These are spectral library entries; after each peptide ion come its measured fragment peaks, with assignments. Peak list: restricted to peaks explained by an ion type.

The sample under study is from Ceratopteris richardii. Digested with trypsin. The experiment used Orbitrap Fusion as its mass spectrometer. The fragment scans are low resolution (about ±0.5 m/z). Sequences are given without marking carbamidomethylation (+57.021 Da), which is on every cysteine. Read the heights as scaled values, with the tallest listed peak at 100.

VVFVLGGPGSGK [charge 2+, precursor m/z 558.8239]
* 445.26 100 y5 or b4
* 502.38 83 y6
* 672.43 81 y8 or b7
Est. probability: 0.99

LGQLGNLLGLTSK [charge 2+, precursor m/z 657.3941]
* 299.31 28 b3
* 335.10 18 y3
* 505.29 37 y5
* 566.18 20 b6-NH3
* 572.45 21 y11++
* 618.29 29 y6
* 648.05 100 precursor-H2O++
* 678.28 20 b7-H2O
* 679.31 21 b7-NH3
* 731.60 25 y7
* 792.46 31 b8-NH3
* 902.54 87 y9
* 903.54 48 y9 iso1
* 979.71 32 b10
* 1015.64 32 y10
* 1016.64 23 y10 iso1
Est. probability: 0.99